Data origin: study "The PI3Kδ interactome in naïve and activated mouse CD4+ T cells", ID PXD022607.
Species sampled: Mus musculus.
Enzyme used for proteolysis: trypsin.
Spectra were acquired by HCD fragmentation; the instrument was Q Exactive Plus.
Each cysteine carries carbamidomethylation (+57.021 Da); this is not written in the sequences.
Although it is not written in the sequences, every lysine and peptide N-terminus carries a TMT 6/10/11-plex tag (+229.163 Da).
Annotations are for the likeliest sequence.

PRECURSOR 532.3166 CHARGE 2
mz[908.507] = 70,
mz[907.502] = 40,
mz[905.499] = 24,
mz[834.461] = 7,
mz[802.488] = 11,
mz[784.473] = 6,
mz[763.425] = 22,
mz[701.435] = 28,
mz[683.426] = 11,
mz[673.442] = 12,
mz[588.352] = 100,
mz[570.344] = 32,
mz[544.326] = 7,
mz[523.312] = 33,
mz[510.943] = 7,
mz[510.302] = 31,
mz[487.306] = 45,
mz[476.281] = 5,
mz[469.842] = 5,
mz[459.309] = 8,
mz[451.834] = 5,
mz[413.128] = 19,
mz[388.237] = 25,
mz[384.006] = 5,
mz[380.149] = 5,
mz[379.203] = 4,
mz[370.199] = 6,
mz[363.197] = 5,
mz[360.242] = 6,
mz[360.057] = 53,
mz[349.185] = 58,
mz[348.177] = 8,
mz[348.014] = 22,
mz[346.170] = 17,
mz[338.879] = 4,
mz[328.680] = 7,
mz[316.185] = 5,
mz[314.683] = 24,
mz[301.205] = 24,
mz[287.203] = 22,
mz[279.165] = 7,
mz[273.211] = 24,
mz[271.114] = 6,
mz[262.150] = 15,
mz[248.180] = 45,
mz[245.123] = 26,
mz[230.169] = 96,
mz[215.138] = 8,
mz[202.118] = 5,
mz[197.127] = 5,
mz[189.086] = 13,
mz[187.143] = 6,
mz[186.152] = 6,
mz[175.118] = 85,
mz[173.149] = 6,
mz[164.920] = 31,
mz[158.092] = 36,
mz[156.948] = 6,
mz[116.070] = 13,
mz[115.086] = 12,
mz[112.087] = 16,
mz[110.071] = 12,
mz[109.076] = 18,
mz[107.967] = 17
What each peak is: 112.087 -> imm(R-NH3), 158.092 -> y(1)-NH3, 175.118 -> y(1), 187.143 -> internal-TI-CO, 189.086 -> internal-TS, 197.127 -> internal-TI-H2O, 215.138 -> internal-TI, 230.169 -> cleaved tag, 245.123 -> y(2)-NH3, 262.150 -> y(2), 273.211 -> a(1), 301.205 -> b(1), 316.185 -> internal-TIT, 346.170 -> y(3)-NH3, 360.242 -> a(2), 363.197 -> y(3), 388.237 -> b(2), 459.309 -> a(3), 476.281 -> y(4), 487.306 -> b(3), 523.312 -> precursor-H2O++, 570.344 -> b(4)-H2O, 588.352 -> b(4), 673.442 -> a(5), 683.426 -> b(5)-H2O, 701.435 -> b(5), 763.425 -> y(7), 784.473 -> b(6)-H2O, 802.488 -> b(6)
Candidate: ASVTITSR (prob. 0.99)
PTMs: only the fixed ones
Calculated mass: 1062.6236 Da
Precursor error: -4.7 ppm
Share of listed intensity explained: 54%
Backbone bonds with an ion: 7 of 7
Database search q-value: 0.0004
Source protein: Lipoamide acyltransferase component of branched-chain alpha-keto acid dehydrogenase complex, mitochondrial (Dbt, P53395)
Position in protein: 106-113
Organism: Mus musculus
Observed mass: 1062.619 Da
Order not shown by the fragments: none